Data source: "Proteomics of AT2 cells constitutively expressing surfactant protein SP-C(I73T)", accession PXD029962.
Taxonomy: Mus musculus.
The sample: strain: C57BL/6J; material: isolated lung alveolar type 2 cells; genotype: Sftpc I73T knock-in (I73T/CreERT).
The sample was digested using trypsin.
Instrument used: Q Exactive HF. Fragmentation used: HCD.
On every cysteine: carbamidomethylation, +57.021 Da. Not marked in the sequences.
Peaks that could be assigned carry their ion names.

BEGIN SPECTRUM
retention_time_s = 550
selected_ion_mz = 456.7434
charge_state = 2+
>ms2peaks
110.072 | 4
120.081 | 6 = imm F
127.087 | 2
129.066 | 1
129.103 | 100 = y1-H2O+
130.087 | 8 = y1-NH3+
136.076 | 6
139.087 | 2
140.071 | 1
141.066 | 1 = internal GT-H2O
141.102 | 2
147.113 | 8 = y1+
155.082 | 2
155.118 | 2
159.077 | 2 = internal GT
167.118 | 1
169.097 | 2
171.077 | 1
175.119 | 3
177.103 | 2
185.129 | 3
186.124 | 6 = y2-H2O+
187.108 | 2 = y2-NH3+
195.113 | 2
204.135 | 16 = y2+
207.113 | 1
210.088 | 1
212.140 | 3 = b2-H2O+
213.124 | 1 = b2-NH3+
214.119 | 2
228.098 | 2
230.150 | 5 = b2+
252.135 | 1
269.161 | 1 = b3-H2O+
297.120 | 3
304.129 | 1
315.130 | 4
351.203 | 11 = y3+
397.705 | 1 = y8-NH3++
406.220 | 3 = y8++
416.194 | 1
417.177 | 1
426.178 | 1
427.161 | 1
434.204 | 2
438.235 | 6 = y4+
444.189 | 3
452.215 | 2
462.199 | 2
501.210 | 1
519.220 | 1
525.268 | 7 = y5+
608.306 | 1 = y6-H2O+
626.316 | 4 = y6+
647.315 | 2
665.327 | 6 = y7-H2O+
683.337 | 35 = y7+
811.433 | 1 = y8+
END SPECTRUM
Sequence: TKGTSSFGK
Chance of being right: 0.99
Modified residues: none
Elemental formula: C39H65N11O14
Precursor mass error: +1.1 ppm
Cleavages seen: 8 of 8
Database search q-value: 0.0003
From protein: Large ribosomal subunit protein eL37 (Rpl37, Q9D823)
Residues: 2-10
Protein's organism: Mus musculus